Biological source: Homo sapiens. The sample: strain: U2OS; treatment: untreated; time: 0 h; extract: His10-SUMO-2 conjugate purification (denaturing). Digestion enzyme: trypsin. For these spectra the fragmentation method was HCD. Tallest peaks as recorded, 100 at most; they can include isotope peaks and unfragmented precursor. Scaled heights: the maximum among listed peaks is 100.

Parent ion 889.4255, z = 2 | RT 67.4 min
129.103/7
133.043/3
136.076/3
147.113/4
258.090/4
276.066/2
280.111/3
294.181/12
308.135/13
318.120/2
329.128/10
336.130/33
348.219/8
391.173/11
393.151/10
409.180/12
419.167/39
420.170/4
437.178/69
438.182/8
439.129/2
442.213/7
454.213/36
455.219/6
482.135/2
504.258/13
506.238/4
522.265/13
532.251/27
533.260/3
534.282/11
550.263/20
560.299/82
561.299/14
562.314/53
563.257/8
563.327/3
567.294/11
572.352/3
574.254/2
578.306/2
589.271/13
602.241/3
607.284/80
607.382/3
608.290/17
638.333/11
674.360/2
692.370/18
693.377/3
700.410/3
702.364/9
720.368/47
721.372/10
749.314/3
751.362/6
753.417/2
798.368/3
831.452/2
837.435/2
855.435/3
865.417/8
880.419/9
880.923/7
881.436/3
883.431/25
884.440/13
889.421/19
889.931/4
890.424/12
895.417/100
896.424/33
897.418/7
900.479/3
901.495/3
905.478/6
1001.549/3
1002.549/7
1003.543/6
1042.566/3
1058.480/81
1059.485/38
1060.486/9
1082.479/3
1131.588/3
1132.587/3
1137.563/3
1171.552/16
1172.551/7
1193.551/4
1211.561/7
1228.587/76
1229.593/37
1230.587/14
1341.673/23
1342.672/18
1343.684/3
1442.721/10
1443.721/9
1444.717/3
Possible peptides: {"(pyro)-QSHTLGIYPC(cam)AIC(cam)FK": "99%"}
Modifications: cyclisation to pyroglutamate on the N-terminus, carbamidomethylation on C10 and carbamidomethylation on C13; Chemical formula: C80H120N20O22S2; Precursor error: +2.1 ppm; Share of listed intensity explained: 76%; Bond coverage: 12 of 14
Matched peaks:
| m/z | ion |
|---|---|
| 147.113 | y1 |
| 294.181 | y2 |
| 454.213 | y3 |
| 567.294 | y4 |
| 638.333 | y5 |
| 798.368 | y6 |
| 895.417 | y7 |
| 1058.480 | y8 |
| 1228.587 | y10 |
| 1341.673 | y11 |
| 1442.721 | y12 |
| 336.130 | b3 |
| 437.178 | b4 |
| 550.263 | b5 |
| 607.284 | b6 |
| 720.368 | b7 |
| 883.431 | b8 |
| 1211.561 | b11 |
| 129.103 | y1-H2O |
| 318.120 | b3-H2O |
| 419.167 | b4-H2O |
| 532.251 | b5-H2O |
| 589.271 | b6-H2O |
| 702.364 | b7-H2O |
| 865.417 | b8-H2O |
| 1193.551 | b11-H2O |
| 308.135 | a3 |
| 409.180 | a4 |
| 522.265 | a5 |
| 692.370 | a7 |
| 855.435 | a8 |
| 880.419 | p-H2O^2+ |
| 889.421 | p^2+ |
| 258.090 | internal PC(cam) |
| 329.128 | internal PC(cam)A |
| 442.213 | internal PC(cam)AI |
| 602.241 | internal PC(cam)AIC(cam) |
| 749.314 | internal PC(cam)AIC(cam)F |
| 133.043 | imm(C(cam)) |
| 136.076 | imm(Y) |
| 420.170 | b4-H2O isotope |
| 438.182 | b4 isotope |
| 455.219 | y3 isotope |
| 608.290 | b6 isotope |
| 693.377 | a7 isotope |
| 721.372 | b7 isotope |
| 880.923 | p-H2O^2+ isotope |
| 884.440 | b8 isotope |
| 889.931 | p^2+ isotope |
| 896.424 | y7 isotope |
| 1059.485 | y8 isotope |
| 1060.486 | y8 2nd isotope |
| 1229.593 | y10 isotope |
| 1230.587 | y10 2nd isotope |
| 1342.672 | y11 isotope |
| 1343.684 | y11 2nd isotope |
| 1443.721 | y12 isotope |
| 1444.717 | y12 2nd isotope |